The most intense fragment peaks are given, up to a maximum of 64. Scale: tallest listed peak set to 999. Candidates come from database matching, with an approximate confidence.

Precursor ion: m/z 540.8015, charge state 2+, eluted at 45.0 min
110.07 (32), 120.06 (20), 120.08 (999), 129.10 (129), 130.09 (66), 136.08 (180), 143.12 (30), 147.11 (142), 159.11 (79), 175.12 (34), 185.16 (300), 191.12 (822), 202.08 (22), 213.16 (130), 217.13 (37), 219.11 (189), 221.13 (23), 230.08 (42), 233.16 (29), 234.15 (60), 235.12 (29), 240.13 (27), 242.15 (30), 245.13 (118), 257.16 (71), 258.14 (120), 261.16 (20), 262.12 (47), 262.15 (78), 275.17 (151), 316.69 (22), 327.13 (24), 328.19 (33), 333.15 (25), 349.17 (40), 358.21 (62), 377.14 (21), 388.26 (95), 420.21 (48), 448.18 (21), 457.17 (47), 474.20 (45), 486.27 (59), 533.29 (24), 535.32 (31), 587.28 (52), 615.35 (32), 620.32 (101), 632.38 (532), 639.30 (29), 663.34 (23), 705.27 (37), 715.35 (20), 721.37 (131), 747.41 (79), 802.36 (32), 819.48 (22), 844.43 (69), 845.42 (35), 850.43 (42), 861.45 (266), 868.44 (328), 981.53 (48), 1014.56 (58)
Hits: {"VLFTSLADSK": 0.99}
Theoretical neutral mass: 1079.5863 Da
Precursor error: +2.0 ppm
Matched intensity: 41%
Protein match: Nesprin-1 (Syne1, Q6ZWR6)
Taxon: Mus musculus
Observed mass: 1079.588 Da
Residues the ladder does not order: none
Fragment ions: 147.11 y1+, 234.15 y2+, 349.17 y3+, 420.21 y4+, 533.29 y5+, 620.32 y6+, 721.37 y7+, 868.44 y8+, 981.53 y9+, 213.16 b2+, 129.10 y1-H2O+, 130.09 y1-NH3+, 258.14 y5-H2O++, 850.43 y8-H2O+, 185.16 a2+, 120.08 F immonium
Likely co-fragmented peptide: AFNDPFIQK (2+), giving 219.11 b2+, 275.17 y2+, 333.15 b3+, 388.26 y3+, 448.18 b4+, 535.32 y4+, 632.38 y5+, 747.41 y6+, 861.45 y7+

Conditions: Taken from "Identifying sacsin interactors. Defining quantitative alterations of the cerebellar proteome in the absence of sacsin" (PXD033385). The study covers Homo sapiens and Mus musculus. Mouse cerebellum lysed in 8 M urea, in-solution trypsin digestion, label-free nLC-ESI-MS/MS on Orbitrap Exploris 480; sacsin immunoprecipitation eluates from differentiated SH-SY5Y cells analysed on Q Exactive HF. Conditions of this sample: strain: C57BL/6; material: cerebellum; genotype: wild type; extract: whole tissue lysate (8 M urea); method: Orbitrap Exploris 480. Proteins were proteolysed with trypsin. The experiment used HCD for fragmentation.